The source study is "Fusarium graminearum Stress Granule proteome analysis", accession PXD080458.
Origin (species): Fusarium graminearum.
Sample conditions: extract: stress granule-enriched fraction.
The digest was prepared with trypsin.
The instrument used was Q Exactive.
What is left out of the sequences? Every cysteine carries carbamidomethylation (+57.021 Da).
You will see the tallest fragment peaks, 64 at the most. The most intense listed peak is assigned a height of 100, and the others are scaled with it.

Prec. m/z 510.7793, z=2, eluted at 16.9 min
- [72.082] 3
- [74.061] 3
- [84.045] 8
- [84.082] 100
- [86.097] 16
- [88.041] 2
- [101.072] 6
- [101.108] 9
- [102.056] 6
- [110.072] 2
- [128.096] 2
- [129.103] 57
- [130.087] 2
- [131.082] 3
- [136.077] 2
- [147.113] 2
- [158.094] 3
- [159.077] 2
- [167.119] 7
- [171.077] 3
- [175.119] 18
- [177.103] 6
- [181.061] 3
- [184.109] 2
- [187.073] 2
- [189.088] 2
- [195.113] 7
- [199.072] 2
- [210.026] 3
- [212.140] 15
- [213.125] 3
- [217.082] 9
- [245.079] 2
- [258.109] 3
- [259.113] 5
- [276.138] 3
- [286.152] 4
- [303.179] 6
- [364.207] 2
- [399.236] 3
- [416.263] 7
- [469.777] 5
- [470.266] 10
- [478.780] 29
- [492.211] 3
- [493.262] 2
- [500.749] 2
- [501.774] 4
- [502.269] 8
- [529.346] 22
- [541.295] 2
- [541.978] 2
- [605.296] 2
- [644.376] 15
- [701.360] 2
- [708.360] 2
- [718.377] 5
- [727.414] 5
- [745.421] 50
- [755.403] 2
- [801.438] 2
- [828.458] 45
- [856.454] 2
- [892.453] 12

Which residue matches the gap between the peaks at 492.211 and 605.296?
The peaks are 113.085 apart, matching leucine or isoleucine (L/I) with residue mass 113.084.

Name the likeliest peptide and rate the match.
KM[Oxidation]TDIIQR
How sure: 99%

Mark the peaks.
ion	m/z
imm(T)	74.061
imm(Q-NH3)	84.045
imm(K-NH3)	84.082
imm(L/I)	86.097
imm(D)	88.041
imm(Q)	101.072
a1	101.108
y1-NH3	158.094
y1	175.119
b2-CH4SO	212.140
b2-NH3	259.113
b2	276.138
y2-NH3	286.152
y2	303.179
y6-H2O++	364.207
y3-NH3	399.236
y3	416.263
precursor-CH4SO++	478.780
b4	492.211
precursor-H2O++	501.774
precursor-NH3++	502.269
y4	529.346
b5-CH4SO	541.295
b5	605.296
y5	644.376
b6-NH3	701.360
b6	718.377
y6-H2O	727.414
y6	745.421
y7-CH4SO	828.458
y7	892.453

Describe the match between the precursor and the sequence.
Error +0.7 ppm vs. calculated m/z 510.7790.

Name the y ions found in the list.
y1, y2, y3, y4, y5, y6 and y7.